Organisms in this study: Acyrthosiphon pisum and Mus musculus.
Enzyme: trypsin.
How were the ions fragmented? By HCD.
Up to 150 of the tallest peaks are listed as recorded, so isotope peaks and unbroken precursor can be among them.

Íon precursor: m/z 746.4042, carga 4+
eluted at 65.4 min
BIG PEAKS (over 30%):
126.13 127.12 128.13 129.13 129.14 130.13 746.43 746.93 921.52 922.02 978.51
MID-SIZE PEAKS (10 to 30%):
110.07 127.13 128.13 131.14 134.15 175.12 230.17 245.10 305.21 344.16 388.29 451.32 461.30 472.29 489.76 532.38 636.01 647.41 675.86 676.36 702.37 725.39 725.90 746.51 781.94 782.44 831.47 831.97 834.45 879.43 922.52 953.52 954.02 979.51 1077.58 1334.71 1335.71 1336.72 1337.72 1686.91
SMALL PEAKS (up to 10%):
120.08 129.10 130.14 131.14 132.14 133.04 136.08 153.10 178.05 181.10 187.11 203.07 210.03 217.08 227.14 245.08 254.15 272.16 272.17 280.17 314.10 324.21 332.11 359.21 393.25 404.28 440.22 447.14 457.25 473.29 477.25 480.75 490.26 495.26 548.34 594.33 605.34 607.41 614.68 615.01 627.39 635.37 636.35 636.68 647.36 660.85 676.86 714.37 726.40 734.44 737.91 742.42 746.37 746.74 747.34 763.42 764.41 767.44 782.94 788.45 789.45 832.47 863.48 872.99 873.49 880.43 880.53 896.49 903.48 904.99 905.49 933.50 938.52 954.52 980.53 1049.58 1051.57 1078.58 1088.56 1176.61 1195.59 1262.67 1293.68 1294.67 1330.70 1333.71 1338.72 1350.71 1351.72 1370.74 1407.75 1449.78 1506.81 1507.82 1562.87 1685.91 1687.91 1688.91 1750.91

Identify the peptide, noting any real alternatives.
VK[+304.2071]DSEDVPM[+15.9949]VLVGNK[+304.2071]C[+57.0215]DLPSR (prob. 0.98)

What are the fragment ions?
175.12: y(1), 359.21: y(3), 472.29: y(4), 1350.71: y(9), 675.86: y(9)^2+, 1449.78: y(10), 725.39: y(10)^2+, 1562.87: y(11), 781.94: y(11)^2+, 831.47: y(12)^2+, 904.99: y(13)^2+, 953.52: y(14)^2+, 636.01: y(14)^3+, 532.38: b(2), 647.41: b(3), 324.21: b(3)^2+, 734.44: b(4), 863.48: b(5), 978.51: b(6), 489.76: b(6)^2+, 1077.58: b(7), 872.99: y(13)-CH4SO^2+, 921.52: y(14)-CH4SO^2+, 1051.57: y(16)-H2O^2+, 480.75: b(6)-H2O^2+, 1049.58: a(7), 314.10: int. DSE-H2O, 332.11: int. DSE, 344.16: int. VPM[+15.9949], 447.14: int. DSED, 457.25: int. PM[+15.9949]VL, 635.37: int. K[+304.2071]DS, 764.41: int. K[+304.2071]DSE, 133.04: C(cam) immonium, 305.21: intact tag, 126.13: reporter ion, 127.12: reporter ion, 127.13: reporter ion, 128.13: reporter ion, 128.13: reporter ion, 129.13: reporter ion, 129.14: reporter ion, 130.13: reporter ion, 130.14: reporter ion, 131.14: reporter ion, 131.14: reporter ion, 132.14: reporter ion, 134.15: reporter ion, 473.29: y(4) isotope, 490.26: b(6)^2+ isotope, 636.35: y(14)^3+ isotope, 636.68: y(14)^3+ 2nd isotope, 676.36: y(9)^2+ isotope, 676.86: y(9)^2+ 2nd isotope, 725.90: y(10)^2+ isotope, 726.40: y(10)^2+ 2nd isotope, 782.44: y(11)^2+ isotope, 782.94: y(11)^2+ 2nd isotope, 831.97: y(12)^2+ isotope, 832.47: y(12)^2+ 2nd isotope, 873.49: y(13)-CH4SO^2+ isotope, 905.49: y(13)^2+ isotope, 922.02: y(14)-CH4SO^2+ isotope, 922.52: y(14)-CH4SO^2+ 2nd isotope, 954.02: y(14)^2+ isotope, 954.52: y(14)^2+ 2nd isotope, 979.51: b(6) isotope, 1078.58: b(7) isotope, 1351.72: y(9) isotope

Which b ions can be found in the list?
b2, b3, b4, b5, b6 and b7.

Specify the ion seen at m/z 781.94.
That's y(11)^2+ at m/z 781.94, in other words the last 11 residues (LVGNKCDLPSR), charge 2+.

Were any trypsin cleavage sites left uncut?
2 altogether: after K2 and K15.